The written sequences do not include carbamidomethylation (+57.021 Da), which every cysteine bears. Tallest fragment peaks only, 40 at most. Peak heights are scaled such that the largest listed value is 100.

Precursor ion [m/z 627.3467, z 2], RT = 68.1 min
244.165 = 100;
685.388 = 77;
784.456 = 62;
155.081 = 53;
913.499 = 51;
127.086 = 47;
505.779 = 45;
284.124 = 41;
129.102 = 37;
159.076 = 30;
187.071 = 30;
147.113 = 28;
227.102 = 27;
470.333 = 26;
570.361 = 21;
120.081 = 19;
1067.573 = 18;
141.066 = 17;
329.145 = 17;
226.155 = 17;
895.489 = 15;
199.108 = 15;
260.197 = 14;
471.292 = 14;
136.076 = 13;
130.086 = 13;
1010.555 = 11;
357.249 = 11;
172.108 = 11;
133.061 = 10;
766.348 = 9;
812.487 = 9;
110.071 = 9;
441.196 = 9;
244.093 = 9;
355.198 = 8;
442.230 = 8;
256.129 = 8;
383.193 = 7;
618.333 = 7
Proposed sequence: QANQDNLPILK
How sure: 90%
Other contenders: none
Modified residues: none; Chemical formula: C54H92N16O18; Error: +1.0 ppm; Explained intensity: 16%; Cleavages seen: 4 of 10; Protein: Sodium/potassium-transporting ATPase subunit alpha-1 (ATP1A1, Q08DA1); Protein's organism: Bos taurus; Precursor neutral mass: 1252.679 Da
Fragment annotation: [(129.102, "y1-H2O"), (130.086, "y1-NH3"), (147.113, "y1"), (172.108, "a2"), (260.197, "y2"), (470.333, "y4"), (618.333, "parent-H2O++"), (766.348, "b7-H2O"), (812.487, "y7")]

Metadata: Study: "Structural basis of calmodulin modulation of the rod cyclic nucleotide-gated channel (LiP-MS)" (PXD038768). The specimen is from Bos taurus. Recorded for this sample: material: rod outer segment membranes. The protein sample was treated with trypsin for digestion. Instrument = Orbitrap Exploris 480; fragmentation = HCD.